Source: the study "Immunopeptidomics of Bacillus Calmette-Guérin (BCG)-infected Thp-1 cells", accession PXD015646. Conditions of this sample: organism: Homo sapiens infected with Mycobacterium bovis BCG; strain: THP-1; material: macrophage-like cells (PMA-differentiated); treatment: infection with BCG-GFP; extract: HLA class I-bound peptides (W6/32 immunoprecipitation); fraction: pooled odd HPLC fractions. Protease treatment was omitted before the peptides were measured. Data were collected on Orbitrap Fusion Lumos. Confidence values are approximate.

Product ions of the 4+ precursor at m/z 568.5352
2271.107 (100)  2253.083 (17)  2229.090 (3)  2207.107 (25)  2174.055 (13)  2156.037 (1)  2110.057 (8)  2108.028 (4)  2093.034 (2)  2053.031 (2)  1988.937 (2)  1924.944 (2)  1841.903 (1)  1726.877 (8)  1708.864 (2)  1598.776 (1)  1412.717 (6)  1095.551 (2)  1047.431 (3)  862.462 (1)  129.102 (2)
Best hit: PGKM[+15.9949]DKGEHRQERRDRPY (90%)
Mods: oxidation on M4
Monoisotopic mass: 2270.1087 Da
Intensity explained: 72%
Cleavages seen: 7 of 17
Order not shown by the fragments: G2-K3, G7-E8, H9-E12, R13-Y18
Matched peaks:
2271.107 (100)(precursor)  2253.083 (17)(unassigned)  2229.090 (3)(unassigned)  2207.107 (25)(unassigned)  2174.055 (13)(y17)  2156.037 (1)(y17-H2O)  2110.057 (8)(y17-CH4SO)  2108.028 (4)(unassigned)  2093.034 (2)(unassigned)  2053.031 (2)(y16-CH4SO)  1988.937 (2)(y15)  1924.944 (2)(y15-CH4SO)  1841.903 (1)(y14)  1726.877 (8)(y13)  1708.864 (2)(y13-H2O)  1598.776 (1)(y12)  1412.717 (6)(y10)  1095.551 (2)(unassigned)  1047.431 (3)(unassigned)  862.462 (1)(y6)  129.102 (2)(unassigned)